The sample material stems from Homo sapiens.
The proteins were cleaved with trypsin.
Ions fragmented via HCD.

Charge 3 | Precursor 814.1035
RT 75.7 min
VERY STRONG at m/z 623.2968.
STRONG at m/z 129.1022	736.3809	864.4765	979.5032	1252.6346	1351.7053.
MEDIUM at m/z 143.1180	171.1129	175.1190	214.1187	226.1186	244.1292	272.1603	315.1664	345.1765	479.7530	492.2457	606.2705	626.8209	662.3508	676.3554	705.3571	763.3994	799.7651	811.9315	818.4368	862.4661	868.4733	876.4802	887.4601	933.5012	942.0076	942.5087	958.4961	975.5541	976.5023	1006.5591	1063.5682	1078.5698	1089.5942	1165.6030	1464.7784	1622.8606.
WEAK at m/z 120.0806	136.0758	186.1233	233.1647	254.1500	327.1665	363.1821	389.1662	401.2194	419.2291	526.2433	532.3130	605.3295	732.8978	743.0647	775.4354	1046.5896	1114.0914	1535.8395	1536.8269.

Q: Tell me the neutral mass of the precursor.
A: It is 2439.289 Da, since (m/z − 1.00728) × 3 gives that value.

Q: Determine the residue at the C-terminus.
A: Arginine (R).

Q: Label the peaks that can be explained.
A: [(175.1190, "y1"), (363.1821, "y3"), (526.2433, "y4"), (623.2968, "y5"), (736.3809, "y6"), (864.4765, "y7"), (979.5032, "y8"), (1078.5698, "y9"), (1165.6030, "y10"), (1252.6346, "y11"), (626.8209, "y11++"), (1351.7053, "y12"), (676.3554, "y12++"), (1464.7784, "y13"), (732.8978, "y13++"), (1622.8606, "y15"), (811.9315, "y15++"), (868.4733, "y16++"), (942.0076, "y17++"), (1063.5682, "y19++"), (1114.0914, "y20++"), (743.0647, "y20+++"), (214.1187, "b2"), (315.1664, "b3"), (705.3571, "b6"), (818.4368, "b7"), (976.5023, "b9"), (1089.5942, "b10"), (606.2705, "y5-NH3"), (933.5012, "y17-NH3++"), (887.4601, "b8-H2O"), (958.4961, "b9-H2O"), (479.7530, "b9-H2O++"), (186.1233, "a2"), (244.1292, "internal-DK"), (254.1500, "internal-LSA-H2O"), (272.1603, "internal-LSA"), (327.1665, "internal-TDK-H2O"), (345.1765, "internal-TDK"), (389.1662, "internal-SSVD"), (419.2291, "internal-FLSA"), (492.2457, "internal-TDKF"), (120.0806, "immonium F"), (136.0758, "immonium Y"), (942.5087, "y17++ iso1")]

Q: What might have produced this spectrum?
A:
* (carb)-AVTDKFLSAIVSSVDKIPYGMR (confidence 99%)